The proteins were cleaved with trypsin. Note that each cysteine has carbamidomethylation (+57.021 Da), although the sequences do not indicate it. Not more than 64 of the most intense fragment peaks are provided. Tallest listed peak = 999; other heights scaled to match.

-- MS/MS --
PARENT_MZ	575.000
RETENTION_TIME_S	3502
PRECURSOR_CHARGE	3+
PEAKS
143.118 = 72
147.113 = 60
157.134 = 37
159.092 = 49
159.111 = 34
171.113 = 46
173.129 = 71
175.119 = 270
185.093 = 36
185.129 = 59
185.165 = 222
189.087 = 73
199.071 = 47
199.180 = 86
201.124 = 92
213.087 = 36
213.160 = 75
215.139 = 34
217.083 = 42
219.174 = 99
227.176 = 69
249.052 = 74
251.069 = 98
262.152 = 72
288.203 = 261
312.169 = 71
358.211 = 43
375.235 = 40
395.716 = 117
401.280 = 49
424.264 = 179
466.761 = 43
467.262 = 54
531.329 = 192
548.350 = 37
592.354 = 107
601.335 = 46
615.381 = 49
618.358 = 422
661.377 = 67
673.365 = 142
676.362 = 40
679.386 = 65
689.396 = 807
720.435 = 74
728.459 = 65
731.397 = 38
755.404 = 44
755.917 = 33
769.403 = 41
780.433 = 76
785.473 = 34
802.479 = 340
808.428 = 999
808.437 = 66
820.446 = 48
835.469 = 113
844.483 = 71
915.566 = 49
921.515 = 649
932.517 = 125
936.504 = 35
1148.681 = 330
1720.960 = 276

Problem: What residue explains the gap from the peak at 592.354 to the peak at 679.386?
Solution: Here the gap is 87.032, a match for serine (S) with its residue mass of 87.032.

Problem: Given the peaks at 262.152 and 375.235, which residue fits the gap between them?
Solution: For a gap of 113.083, the match is leucine or isoleucine (L/I), with residue mass 113.084.

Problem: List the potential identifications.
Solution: RAPVPASELLASGVLSR
Confidence: 99%
Other candidates: none in contention

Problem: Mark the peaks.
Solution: 808.428 (b8), 689.396 (y7), 921.515 (b9), 618.358 (y6), 802.479 (y8), 175.119 (y1), 185.165 (internal VL-CO), 531.329 (y5), 424.264 (b4), 395.716 (b8-H2O 2+), 592.354 (b6), 201.124 (internal LS), 199.180 (internal LL-CO), 780.433 (a8), 213.160 (internal VL), 189.087 (internal SE-CO), 262.152 (y2), 173.129 (internal LS-CO), 227.176 (internal LL), 661.377 (b7-H2O), 679.386 (b7), 185.129 (internal LA), 915.566 (y9), 199.071 (internal SE-H2O), 601.335 (y6-NH3), 358.211 (y3-NH3), 217.083 (internal SE), 375.235 (y3), 157.134 (internal LA-CO)

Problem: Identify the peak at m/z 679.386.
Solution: The peak at m/z 679.386 is b7: the first 7 residues (RAPVPAS), charge 1+.

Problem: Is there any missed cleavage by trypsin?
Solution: The missed-cleavage count is 1, with no cut after R1.

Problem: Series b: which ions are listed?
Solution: b4, b6, b7, b8 and b9.